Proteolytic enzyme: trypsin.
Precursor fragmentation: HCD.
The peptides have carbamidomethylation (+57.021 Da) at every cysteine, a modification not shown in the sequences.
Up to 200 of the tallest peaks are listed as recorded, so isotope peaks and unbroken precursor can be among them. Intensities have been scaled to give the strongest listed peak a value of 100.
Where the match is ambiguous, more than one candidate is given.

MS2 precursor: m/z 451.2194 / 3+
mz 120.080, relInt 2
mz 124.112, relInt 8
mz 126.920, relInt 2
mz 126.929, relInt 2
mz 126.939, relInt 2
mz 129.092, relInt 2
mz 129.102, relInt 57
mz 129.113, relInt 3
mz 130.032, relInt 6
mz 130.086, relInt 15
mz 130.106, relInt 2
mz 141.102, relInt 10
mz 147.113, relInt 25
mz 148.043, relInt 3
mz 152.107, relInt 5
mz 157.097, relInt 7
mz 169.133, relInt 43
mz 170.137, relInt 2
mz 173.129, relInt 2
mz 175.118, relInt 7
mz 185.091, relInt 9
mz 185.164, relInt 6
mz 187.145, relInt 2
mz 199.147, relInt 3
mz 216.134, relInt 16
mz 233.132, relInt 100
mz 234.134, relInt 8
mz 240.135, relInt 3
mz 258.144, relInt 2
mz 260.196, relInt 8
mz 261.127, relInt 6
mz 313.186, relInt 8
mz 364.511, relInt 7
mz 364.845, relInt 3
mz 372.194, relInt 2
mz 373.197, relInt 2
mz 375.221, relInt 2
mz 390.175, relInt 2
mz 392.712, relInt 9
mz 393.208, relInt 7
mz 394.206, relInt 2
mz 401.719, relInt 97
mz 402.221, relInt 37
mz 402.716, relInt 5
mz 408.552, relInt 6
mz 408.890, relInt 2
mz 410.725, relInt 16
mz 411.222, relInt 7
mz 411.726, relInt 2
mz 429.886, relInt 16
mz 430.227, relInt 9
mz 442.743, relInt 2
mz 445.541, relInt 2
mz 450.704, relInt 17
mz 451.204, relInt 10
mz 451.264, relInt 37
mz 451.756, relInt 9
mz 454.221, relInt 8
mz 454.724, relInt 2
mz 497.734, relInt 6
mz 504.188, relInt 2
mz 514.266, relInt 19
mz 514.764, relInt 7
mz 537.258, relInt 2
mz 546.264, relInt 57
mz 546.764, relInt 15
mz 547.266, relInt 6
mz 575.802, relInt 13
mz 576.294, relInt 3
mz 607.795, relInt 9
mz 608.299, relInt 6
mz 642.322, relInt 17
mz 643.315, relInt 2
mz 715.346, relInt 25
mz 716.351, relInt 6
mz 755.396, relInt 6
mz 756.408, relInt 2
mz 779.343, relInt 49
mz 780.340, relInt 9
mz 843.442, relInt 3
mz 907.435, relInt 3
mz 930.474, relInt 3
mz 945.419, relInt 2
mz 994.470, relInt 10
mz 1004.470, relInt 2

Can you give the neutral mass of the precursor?
Subtract 1.00728 from the m/z and multiply the result by 3: 1350.636 Da.

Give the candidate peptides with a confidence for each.
M[+15.9949]IPSKPM[+15.9949]CVEK (prob. 99%)

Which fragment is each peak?
| m/z | ion |
|---|---|
| 129.102 | y1-H2O |
| 130.086 | y1-NH3 |
| 147.113 | y1 |
| 233.132 | a2 |
| 234.134 | a2+i |
| 258.144 | y2-H2O |
| 261.127 | b2 |
| 313.186 | int. PSK |
| 364.511 | y9³⁺ |
| 364.845 | y9³⁺+i |
| 375.221 | y3 |
| 390.175 | y6²⁺ |
| 429.886 | precursor-CH4SO³⁺ |
| 445.541 | precursor-NH3³⁺ |
| 454.221 | y7²⁺ |
| 454.724 | y7²⁺+i |
| 497.734 | y8²⁺ |
| 514.266 | y9-CH4SO²⁺ |
| 514.764 | y9-CH4SO²⁺+i |
| 537.258 | y9-H2O²⁺ |
| 546.264 | y9²⁺ |
| 546.764 | y9²⁺+i |
| 547.266 | y9²⁺+2i |
| 715.346 | y6-CH4SO |
| 716.351 | y6-CH4SO+i |
| 779.343 | y6 |
| 780.340 | y6+i |
| 843.442 | y7-CH4SO |
| 907.435 | y7 |
| 930.474 | y8-CH4SO |
| 994.470 | y8 |